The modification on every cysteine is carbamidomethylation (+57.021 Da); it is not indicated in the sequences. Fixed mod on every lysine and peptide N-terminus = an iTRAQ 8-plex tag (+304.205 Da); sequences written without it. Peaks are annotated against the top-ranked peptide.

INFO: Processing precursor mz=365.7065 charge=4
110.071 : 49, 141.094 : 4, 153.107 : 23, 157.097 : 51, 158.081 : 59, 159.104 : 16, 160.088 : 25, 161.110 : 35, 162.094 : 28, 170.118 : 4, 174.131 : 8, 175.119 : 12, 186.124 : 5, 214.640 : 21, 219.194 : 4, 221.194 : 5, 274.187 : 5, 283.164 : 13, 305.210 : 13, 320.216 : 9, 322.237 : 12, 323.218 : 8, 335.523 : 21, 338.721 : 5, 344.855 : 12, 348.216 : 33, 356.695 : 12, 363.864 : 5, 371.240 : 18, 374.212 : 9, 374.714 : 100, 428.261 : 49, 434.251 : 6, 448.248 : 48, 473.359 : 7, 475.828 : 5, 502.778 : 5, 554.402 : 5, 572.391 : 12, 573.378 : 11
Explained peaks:
175.12 → y1 +R
274.19 → y2 +V
371.24 → y3 +P
186.12 → y3²⁺
428.26 → y4 +G
283.16 → y5²⁺ +H
356.70 → y6²⁺ +F
374.71 → b4²⁺
448.25 → b5²⁺ +F
344.86 → b6³⁺ +H
363.86 → b7³⁺ +G
110.07 → Imm-H
305.21 → tag ion
Leading candidate: ARTDFHGPVR
Confidence: very strong
Theoretical neutral mass: 1458.7998 Da
Precursor mass error: -2.0 ppm
Explained intensity: 44%
Backbone bonds with an ion: 6 of 9
Organism: Phaeodactylum tricornutum
Residues the ladder does not order: A1-D4

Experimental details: Origin (species): Phaeodactylum tricornutum. Conditions of this sample: material: cells. Protein cleavage by trypsin. The measurements were made on LTQ Orbitrap Velos.